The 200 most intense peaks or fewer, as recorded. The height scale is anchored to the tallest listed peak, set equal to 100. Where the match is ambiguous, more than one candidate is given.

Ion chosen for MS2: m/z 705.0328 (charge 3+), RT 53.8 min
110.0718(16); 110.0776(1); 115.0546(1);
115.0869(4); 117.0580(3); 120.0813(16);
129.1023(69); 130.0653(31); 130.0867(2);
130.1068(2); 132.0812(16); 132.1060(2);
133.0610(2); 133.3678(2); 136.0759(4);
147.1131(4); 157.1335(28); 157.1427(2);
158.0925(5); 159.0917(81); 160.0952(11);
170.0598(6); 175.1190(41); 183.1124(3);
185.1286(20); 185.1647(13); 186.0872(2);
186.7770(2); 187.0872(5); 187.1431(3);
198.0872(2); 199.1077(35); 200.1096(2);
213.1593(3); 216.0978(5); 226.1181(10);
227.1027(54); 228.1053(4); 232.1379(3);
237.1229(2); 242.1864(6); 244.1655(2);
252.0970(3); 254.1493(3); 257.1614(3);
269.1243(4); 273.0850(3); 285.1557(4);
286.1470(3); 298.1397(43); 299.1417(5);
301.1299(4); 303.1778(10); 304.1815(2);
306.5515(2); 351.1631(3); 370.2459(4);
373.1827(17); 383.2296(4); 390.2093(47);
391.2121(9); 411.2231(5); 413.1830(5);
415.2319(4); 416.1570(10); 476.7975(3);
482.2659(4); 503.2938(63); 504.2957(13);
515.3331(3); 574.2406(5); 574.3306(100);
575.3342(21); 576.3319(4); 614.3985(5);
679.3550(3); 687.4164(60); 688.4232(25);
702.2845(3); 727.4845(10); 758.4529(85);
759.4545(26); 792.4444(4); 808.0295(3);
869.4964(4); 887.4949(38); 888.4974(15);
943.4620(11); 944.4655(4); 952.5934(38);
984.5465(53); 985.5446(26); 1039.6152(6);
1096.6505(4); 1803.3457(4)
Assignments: y1+ +R = 175.1190, y2+ +Q = 303.1778, y3+ +S = 390.2093, y4+ +I = 503.2938, y5+ +A = 574.3306, y6+ +L = 687.4164, y7+ +A = 758.4529, y8+ +E = 887.4949, y9+ +P = 984.5465, b2+ +LK = 242.1864, b3+ +Q = 370.2459, b9+ = 943.4620, y1-NH3+ = 158.0925, y3-NH3+ = 373.1827, int AL-CO = 157.1335, int AL = 185.1286, int QG = 186.0872, int SQ-H2O = 198.0872, int PE-CO = 199.1077, int SQ = 216.0978, int PE = 227.1027, int KQ = 257.1614, int PEA = 298.1397, int WGG = 301.1299, int PEAL = 411.2231, int WPE = 413.1830, int KQGT = 415.2319, int WGGD = 416.1570, Imm-W = 159.0917, Imm-W isotope = 160.0952, int PE-CO isotope = 200.1096, int PE isotope = 228.1053, int PEA isotope = 299.1417, y2+ isotope = 304.1815, y3+ isotope = 391.2121, y4+ isotope = 504.2957, y5+ isotope = 575.3342, y6+ isotope = 688.4232, y7+ isotope = 759.4545, y8+ isotope = 888.4974, b9+ isotope = 944.4655, y9+ isotope = 985.5446
Ranked matches: {"LKQGTWGGDWPEALAISQR": 0.98}
Elemental formula: C95H145N27O28
Calculated mass: 2112.0752 Da
Precursor mass error: +0.6 ppm
Explained intensity: 73%
Bond coverage: 12 of 18
Taxon: Homo sapiens
Observed mass: 2112.077 Da

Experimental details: Organism: Homo sapiens. Fragmentation was done with HCD.